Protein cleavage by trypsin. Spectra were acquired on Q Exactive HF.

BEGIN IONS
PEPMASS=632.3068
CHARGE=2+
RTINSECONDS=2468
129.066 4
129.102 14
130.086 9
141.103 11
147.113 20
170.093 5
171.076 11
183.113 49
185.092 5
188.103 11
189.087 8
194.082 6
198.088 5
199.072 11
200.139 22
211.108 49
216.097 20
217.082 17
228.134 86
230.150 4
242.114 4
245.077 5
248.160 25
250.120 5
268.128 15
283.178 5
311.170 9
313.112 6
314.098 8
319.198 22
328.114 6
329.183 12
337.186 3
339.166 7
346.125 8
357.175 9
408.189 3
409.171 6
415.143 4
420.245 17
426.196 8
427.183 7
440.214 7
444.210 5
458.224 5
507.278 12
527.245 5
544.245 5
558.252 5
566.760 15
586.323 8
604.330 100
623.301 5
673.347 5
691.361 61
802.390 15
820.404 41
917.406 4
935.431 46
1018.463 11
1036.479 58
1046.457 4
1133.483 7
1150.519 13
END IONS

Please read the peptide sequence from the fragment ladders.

Neutral mass 1262.599 Da (precursor m/z 632.3068, 2+).

Take water plus a proton (19.018) as the start and read the y series from the C-terminus:
y1 147.113: +128.095 = K
y2 248.160: +101.047 = T
y3 319.198: +71.038 = A
y4 420.245: +101.047 = T
y5 507.278: +87.033 = S
y6 604.330: +97.052 = P
y7 691.361: +87.031 = S
y8 820.404: +129.043 = E
y9 935.431: +115.027 = D
y10 1036.479: +101.048 = T
y11 1150.519: +114.040 = N
From the end of the y ladder to the whole peptide (MH+): 113.09 = L/I

With a proton (1.007) as the starting point, the b ladder from the N-terminus reads:
b2 228.134: +227.127 = tentatively A + R, or L/I + N, or Q + V, order unknown
b3 329.183: +101.049 = T
b4 444.210: +115.027 = D

The matched peptide is LNTDESPSTATK, calculated mass 1262.599 Da. The masses do not tell L from I, so that choice is not read from the ladders.

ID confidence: 0.99
Assignments: 129.10 (y1-18), 130.09 (y1-17), 147.11 (y1), 171.08 (ST-18 internal), 185.09 (SP internal), 188.10 (NT-28 internal), 189.09 (ST internal), 198.09 (NT-18 internal), 199.07 (TD-18 internal), 200.14 (a2), 211.11 (b2-17), 216.10 (NT internal), 217.08 (TD internal), 228.13 (b2), 230.15 (y2-18), 245.08 (DE internal), 248.16 (y2), 311.17 (b3-18), 319.20 (y3), 328.11 (TDE-18 internal), 329.18 (b3), 346.13 (TDE internal), 357.18 (PSTA internal), 420.25 (y4), 426.20 (b4-18), 427.18 (b4-17), 444.21 (b4), 458.22 (PSTAT internal), 507.28 (y5), 566.76 (y11-18^2), 586.32 (y6-18), 604.33 (y6), 623.30 (precursor-18^2), 673.35 (y7-18), 691.36 (y7), 802.39 (y8-18), 820.40 (y8), 935.43 (y9), 1018.46 (y10-18), 1036.48 (y10), 1150.52 (y11)